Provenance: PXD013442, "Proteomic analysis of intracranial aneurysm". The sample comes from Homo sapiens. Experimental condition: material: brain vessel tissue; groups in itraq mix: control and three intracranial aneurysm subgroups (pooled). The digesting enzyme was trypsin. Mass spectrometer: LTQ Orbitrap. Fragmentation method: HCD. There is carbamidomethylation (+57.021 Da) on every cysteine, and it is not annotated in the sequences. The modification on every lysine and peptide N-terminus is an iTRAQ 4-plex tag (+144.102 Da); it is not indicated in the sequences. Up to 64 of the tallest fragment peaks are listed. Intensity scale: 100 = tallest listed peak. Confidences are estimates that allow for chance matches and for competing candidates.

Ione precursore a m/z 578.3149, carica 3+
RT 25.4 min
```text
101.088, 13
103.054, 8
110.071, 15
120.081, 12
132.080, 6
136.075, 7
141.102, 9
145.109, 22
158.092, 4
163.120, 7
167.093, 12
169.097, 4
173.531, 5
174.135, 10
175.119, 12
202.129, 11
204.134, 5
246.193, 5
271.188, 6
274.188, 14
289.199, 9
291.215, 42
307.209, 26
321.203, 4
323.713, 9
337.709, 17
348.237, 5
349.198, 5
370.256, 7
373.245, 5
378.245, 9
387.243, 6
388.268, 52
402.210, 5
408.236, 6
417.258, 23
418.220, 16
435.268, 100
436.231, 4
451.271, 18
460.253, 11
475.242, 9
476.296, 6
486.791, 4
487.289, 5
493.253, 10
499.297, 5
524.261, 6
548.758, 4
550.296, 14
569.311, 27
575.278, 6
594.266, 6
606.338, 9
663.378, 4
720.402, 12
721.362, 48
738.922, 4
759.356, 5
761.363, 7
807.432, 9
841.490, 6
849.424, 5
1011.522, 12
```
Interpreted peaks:
175.119,y1
274.188,y2
460.253,y4
575.278,y5
761.363,y6
337.709,b3^2
387.243,b4^2
451.271,b5^2
486.791,b6^2
158.092,y1-NH3
145.109,whole tag
487.289,b6^2+i
Rank 1: KQEVQAWDGEVR
Confidence: 0.99
Competing matches: none
Explained intensity: 16%
Bonds covered: 8 of 11
From protein: Ubiquitin carboxyl-terminal hydrolase 5 (USP5, P45974)
Organism: Homo sapiens
Measured neutral mass: 1731.923 Da